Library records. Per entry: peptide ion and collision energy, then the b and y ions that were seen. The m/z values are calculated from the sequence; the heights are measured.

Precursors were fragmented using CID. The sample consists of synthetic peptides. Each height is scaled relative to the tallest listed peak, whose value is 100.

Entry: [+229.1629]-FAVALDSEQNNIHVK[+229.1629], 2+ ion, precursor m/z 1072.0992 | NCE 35
376.276 [29] [y1]
377.239 [18] [b1]
448.276 [34] [b2]
475.344 [25] [y2]
547.344 [38] [b3]
612.403 [46] [y3]
618.381 [38] [b4]
649.357 [2] [y9²⁺]
725.487 [8] [y4]
731.465 [21] [b5]
798.931 [3] [y12²⁺]
834.931 [17] [b13²⁺]
839.530 [12] [y5]
846.492 [100] [b6]
848.465 [4] [y13²⁺]
883.984 [2] [y14²⁺]
884.465 [7] [b14²⁺]
933.524 [10] [b7]
953.573 [15] [y6]
1062.567 [10] [b8]
1081.632 [4] [y7]
1190.625 [10] [b9]
1210.674 [7] [y8]
1297.706 [74] [y9]
1304.668 [9] [b10]
1412.733 [26] [y10]
1418.711 [14] [b11]
1525.817 [15] [y11]
1531.795 [26] [b12]
1596.854 [32] [y12]
1668.854 [18] [b13]
1695.923 [7] [y13]
1766.960 [8] [y14]
1767.923 [17] [b14]

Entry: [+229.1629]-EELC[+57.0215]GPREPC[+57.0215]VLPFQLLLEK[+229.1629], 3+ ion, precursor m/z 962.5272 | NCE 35
359.213 [4] [b1]
376.276 [21] [y1]
486.818 [6] [y6²⁺]
488.255 [8] [b2]
505.318 [21] [y2]
536.276 [6] [b7²⁺]
600.798 [8] [b8²⁺]
601.339 [8] [b3]
608.879 [2] [y8²⁺]
618.402 [35] [y3]
649.324 [2] [b9²⁺]
665.421 [2] [y9²⁺]
729.339 [12] [b10²⁺]
731.486 [33] [y4]
761.370 [8] [b4]
778.874 [40] [b11²⁺]
818.392 [4] [b5]
835.416 [100] [b12²⁺]
843.497 [4] [y12²⁺]
844.570 [21] [y5]
883.942 [8] [b13²⁺]
972.629 [6] [y6]
986.069 [2] [y14²⁺]
1021.505 [52] [b15²⁺]
1034.595 [8] [y15²⁺]
1063.106 [10] [y16²⁺]
1071.545 [2] [b7]
1078.047 [58] [b16²⁺]
1119.698 [6] [y7]
1134.590 [60] [b17²⁺]
1143.121 [10] [y17²⁺]
1191.132 [12] [b18²⁺]
1199.663 [23] [y18²⁺]
1200.588 [8] [b8]
1216.750 [50] [y8]
1255.653 [25] [b19²⁺]
1264.184 [17] [y19²⁺]
1329.834 [15] [y9]
1428.903 [2] [y10]
1556.740 [6] [b11]
1669.824 [25] [b12]
1685.986 [8] [y12]
1815.029 [2] [y13]
1913.945 [2] [b14]

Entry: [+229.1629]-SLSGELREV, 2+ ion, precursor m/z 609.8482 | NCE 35
317.202 [9] [b1]
403.230 [2] [y3]
430.286 [7] [b2]
486.787 [40] [b7²⁺]
516.314 [82] [y4]
517.318 [30] [b3]
551.309 [14] [b8²⁺]
574.340 [7] [b4]
645.357 [2] [y5]
702.378 [11] [y6]
703.382 [100] [b5]
789.410 [12] [y7]
816.466 [14] [b6]
902.494 [9] [y8]

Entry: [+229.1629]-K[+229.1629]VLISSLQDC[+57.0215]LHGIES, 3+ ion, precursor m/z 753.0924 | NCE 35
294.218 [5] [b1²⁺]
343.752 [7] [b2²⁺]
400.294 [24] [b3²⁺]
456.836 [24] [b4²⁺]
465.703 [2] [y8²⁺]
500.352 [10] [b5²⁺]
529.732 [5] [y9²⁺]
542.257 [15] [y5]
543.868 [15] [b6²⁺]
586.274 [7] [y10²⁺]
587.428 [10] [b1]
600.410 [20] [b7²⁺]
629.790 [2] [y11²⁺]
655.341 [2] [y6]
664.439 [39] [b8²⁺]
673.306 [7] [y12²⁺]
686.497 [10] [b2]
721.953 [100] [b9²⁺]
729.848 [5] [y13²⁺]
786.390 [2] [y14²⁺]
799.581 [2] [b3]
801.968 [56] [b10²⁺]
815.372 [12] [y7]
835.925 [2] [y15²⁺]
858.510 [39] [b11²⁺]
912.665 [10] [b4]
927.040 [10] [b12²⁺]
930.399 [5] [y8]
955.550 [7] [b13²⁺]
999.697 [7] [b5]
1012.092 [10] [b14²⁺]
1058.457 [2] [y9]
1076.614 [2] [b15²⁺]
1171.541 [5] [y10]
1199.813 [2] [b7]
1258.573 [2] [y11]
1345.605 [7] [y12]

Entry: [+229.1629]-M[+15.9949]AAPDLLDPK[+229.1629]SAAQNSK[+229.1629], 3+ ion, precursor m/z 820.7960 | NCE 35
519.280 [4] [b3]
694.917 [100] [y9²⁺]
731.360 [5] [b5]
752.430 [2] [y10²⁺]
776.446 [2] [y5]
865.514 [9] [y12²⁺]
934.516 [1] [y7]
971.554 [5] [y14²⁺]
1007.073 [2] [y15²⁺]
1042.591 [1] [y16²⁺]
1043.056 [2] [b16²⁺]
1072.555 [28] [b8]

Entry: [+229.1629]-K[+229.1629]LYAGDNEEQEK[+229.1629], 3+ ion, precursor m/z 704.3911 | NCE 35
294.218 [5] [b1²⁺]
350.760 [10] [b2²⁺]
376.276 [22] [y1]
432.291 [24] [b3²⁺]
467.810 [15] [b4²⁺]
496.321 [7] [b5²⁺]
503.256 [1] [y6²⁺]
505.318 [31] [y2]
553.834 [100] [b6²⁺]
587.428 [9] [b1]
589.280 [1] [y8²⁺]
610.856 [37] [b7²⁺]
624.799 [1] [y9²⁺]
633.377 [26] [y3]
675.377 [52] [b8²⁺]
739.898 [44] [b9²⁺]
762.419 [25] [y4]
803.927 [27] [b10²⁺]
863.576 [6] [b3]
868.449 [24] [b11²⁺]
891.462 [8] [y5]
934.613 [5] [b4]
991.634 [3] [b5]
1005.505 [32] [y6]
1106.661 [6] [b6]
1120.532 [2] [y7]
1177.553 [7] [y8]
1220.704 [2] [b7]
1248.591 [6] [y9]
1349.747 [2] [b8]
1411.654 [1] [y10]
1478.789 [2] [b9]
1524.738 [1] [y11]

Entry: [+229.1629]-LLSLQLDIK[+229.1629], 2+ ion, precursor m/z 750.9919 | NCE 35
343.254 [24] [b1]
359.239 [2] [y4²⁺]
376.276 [24] [y1]
456.338 [25] [b2]
489.360 [100] [y2]
523.326 [1] [y7²⁺]
543.370 [20] [b3]
604.387 [25] [y3]
656.454 [17] [b4]
717.471 [19] [y4]
784.513 [23] [b5]
845.529 [18] [y5]
897.597 [15] [b6]
958.613 [11] [y6]
1012.624 [86] [b7]
1045.646 [30] [y7]
1125.708 [12] [b8]
1158.729 [22] [y8]

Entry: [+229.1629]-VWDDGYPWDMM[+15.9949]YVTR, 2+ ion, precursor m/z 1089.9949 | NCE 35
515.318 [8] [b2]
630.345 [50] [b3]
745.372 [100] [b4]
802.393 [17] [b5]
816.374 [33] [y6]
925.879 [8] [y14²⁺]
965.457 [58] [b6]
1062.509 [33] [b7]
1214.533 [25] [y9]
1363.616 [58] [b9]
1434.618 [42] [y11]
1549.645 [17] [y12]

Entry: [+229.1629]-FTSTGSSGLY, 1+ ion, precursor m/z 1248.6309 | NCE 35
377.239 [4] [b1]
478.286 [13] [b2]
565.318 [9] [b3]
666.366 [12] [b4]
723.387 [11] [b5]
810.419 [21] [b6]
872.400 [2] [y9]
897.452 [20] [b7]
954.473 [47] [b8]
1067.557 [100] [b9]